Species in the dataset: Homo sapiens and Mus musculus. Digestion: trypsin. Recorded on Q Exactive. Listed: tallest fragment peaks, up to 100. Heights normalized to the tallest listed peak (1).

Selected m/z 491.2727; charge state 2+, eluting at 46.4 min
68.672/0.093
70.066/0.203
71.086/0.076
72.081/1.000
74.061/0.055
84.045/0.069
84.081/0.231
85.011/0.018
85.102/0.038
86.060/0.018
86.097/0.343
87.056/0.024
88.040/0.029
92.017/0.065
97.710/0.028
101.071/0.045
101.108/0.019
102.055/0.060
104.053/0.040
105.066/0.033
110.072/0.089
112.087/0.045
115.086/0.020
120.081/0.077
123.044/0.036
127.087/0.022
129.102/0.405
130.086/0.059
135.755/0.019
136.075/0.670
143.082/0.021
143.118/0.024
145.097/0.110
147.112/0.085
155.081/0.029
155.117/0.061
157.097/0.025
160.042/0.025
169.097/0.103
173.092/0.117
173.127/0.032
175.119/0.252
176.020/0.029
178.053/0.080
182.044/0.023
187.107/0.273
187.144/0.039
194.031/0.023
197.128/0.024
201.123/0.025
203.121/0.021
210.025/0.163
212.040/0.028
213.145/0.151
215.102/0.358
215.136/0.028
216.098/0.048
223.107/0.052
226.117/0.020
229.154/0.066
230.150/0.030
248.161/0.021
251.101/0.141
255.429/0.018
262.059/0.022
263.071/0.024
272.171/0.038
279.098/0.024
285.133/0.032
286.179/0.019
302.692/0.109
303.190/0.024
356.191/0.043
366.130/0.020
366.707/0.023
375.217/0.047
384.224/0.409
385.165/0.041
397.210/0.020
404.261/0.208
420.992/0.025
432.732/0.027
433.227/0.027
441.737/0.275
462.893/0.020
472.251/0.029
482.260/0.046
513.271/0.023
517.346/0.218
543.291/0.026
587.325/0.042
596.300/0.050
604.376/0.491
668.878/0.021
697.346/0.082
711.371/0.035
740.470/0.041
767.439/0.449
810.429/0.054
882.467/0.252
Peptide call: VDYSITKR
Reliability: high, 99%
Calculated mass: 980.5291 Da
Cleavages seen: 6 of 7
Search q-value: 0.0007
Identified fragments: {"175.119": "y1", "404.261": "y3", "517.346": "y4", "604.376": "y5", "302.692": "y5++", "767.439": "y6", "384.224": "y6++", "882.467": "y7", "441.737": "y7++", "215.102": "b2", "375.217": "y6-H2O++", "432.732": "y7-H2O++", "433.227": "y7-NH3++", "187.107": "a2", "173.127": "int. SI-CO", "201.123": "int. SI", "223.107": "int. YS-CO", "230.150": "int. TK", "251.101": "int. YS", "279.098": "int. DY", "366.130": "int. DYS", "72.081": "imm. V", "74.061": "imm. T", "84.081": "imm. K-NH3", "86.097": "imm. L/I", "88.040": "imm. D", "101.108": "imm. K", "112.087": "imm. R-NH3", "136.075": "imm. Y"}